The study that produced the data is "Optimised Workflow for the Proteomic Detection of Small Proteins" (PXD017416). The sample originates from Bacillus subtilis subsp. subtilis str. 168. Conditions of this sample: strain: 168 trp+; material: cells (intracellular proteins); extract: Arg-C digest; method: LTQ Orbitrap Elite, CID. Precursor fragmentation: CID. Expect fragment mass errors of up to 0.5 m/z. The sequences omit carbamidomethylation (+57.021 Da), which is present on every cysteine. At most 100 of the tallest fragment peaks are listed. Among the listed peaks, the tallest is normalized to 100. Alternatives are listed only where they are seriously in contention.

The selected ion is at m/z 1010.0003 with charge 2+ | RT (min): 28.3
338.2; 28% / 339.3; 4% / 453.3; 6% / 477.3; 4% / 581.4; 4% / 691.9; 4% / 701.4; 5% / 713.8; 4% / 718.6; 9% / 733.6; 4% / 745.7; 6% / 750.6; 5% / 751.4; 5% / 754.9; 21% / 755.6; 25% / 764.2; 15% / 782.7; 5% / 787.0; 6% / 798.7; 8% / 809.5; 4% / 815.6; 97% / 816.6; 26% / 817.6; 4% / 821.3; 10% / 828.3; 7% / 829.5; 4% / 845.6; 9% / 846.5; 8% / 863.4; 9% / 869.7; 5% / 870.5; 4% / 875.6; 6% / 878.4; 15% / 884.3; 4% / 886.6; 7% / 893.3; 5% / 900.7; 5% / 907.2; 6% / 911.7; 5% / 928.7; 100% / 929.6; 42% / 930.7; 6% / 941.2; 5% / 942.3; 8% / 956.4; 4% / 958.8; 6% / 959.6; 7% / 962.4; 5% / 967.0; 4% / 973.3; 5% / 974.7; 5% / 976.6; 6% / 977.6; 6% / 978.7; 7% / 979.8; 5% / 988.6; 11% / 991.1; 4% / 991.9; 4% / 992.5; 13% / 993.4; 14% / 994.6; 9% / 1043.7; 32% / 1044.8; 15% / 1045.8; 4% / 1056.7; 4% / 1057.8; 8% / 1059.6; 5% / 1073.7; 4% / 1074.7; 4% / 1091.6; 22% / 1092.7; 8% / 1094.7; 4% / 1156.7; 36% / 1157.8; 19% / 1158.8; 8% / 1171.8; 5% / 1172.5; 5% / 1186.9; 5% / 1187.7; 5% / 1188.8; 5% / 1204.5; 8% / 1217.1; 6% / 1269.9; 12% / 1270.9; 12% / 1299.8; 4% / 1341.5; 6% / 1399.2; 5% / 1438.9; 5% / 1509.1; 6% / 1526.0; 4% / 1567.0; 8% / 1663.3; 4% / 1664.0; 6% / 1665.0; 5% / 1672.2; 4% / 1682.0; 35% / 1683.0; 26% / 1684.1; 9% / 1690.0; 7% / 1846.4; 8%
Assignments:
* 928.7 = y7+
* 815.6 = y6+
* 929.6 = y7+ 13C
* 1156.7 = y9+
* 1682.0 = b14+
* 1043.7 = y8+
* 338.2 = y2+
* 816.6 = y6+ 13C
* 1683.0 = b14+ 13C
* 1091.6 = b9+
* 1157.8 = y9+ 13C
* 1044.8 = y8+ 13C
* 878.4 = y14++
* 1269.9 = y10+
* 821.3 = y13++
* 845.6 = b7-H2O+
* 718.6 = y5+
* 863.4 = b7+
* 1567.0 = b13+
* 1092.7 = b9+ 13C
* 959.6 = b8-NH3+
* 976.6 = b8+
* 453.3 = y3+
* 1664.0 = b14-H2O+
* 911.7 = y7-NH3+
* 1438.9 = b12+
* 701.4 = y5-NH3+
* 1187.7 = b10-NH3+
* 1188.8 = b10-NH3+ 13C
* 750.6 = b6+
* 1526.0 = y12+
* 1074.7 = b9-NH3+
* 581.4 = y4+
* 1073.7 = b9-H2O+
* 477.3 = b4-NH3+
Candidate peptides:
1. YTNDQQILDLPHKDYR (confident)
Formula: C89H135N25O29
Calculated mass: 2017.9858 Da
Mass error: +0.1 ppm
Intensity explained: 60%
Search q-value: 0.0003
Observed mass: 2017.986 Da
Stretches of unproven order: Y1-T2, Y15-R16